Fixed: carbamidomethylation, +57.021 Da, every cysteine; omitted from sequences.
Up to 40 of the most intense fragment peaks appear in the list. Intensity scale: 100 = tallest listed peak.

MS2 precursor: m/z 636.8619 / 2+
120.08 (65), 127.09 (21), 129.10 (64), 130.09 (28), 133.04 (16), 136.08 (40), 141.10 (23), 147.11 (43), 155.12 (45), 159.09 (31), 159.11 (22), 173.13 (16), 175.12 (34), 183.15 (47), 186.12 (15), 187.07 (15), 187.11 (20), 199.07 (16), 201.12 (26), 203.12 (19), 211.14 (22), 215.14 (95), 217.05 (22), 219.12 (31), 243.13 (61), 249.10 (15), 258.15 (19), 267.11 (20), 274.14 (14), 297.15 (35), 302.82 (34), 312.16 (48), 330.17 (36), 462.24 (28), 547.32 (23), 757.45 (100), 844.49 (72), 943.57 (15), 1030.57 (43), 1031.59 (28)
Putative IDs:
1. LESVSPLATLSR - 99%
Molecular formula: C55H97N15O19 | Bond coverage: 6 of 11 | Source protein: Exodeoxyribonuclease 7 large subunit (xseA, B4EY61) | Order not shown by the fragments: L1-E2, P6-L7, A8-S11
Ion assignments:
- 175.12: y1
- 215.14: a2
- 243.13: b2
- 274.14: internal-SVS
- 312.16: b3-H2O
- 330.17: b3
- 547.32: y5
- 757.45: y7
- 844.49: y8
- 1030.57: y10

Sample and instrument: The study covers Candida albicans and Proteus mirabilis HI4320. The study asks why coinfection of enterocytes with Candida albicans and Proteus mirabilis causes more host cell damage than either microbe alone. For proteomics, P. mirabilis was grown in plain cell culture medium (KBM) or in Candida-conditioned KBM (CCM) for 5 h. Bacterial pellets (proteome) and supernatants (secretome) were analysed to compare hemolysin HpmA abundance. Sample conditions: strain: HI4320; medium: KBM cell culture medium; treatment: none (unconditioned medium); time: 5 h. Digestion was done with trypsin. Mass spectrometer: Q Exactive HF.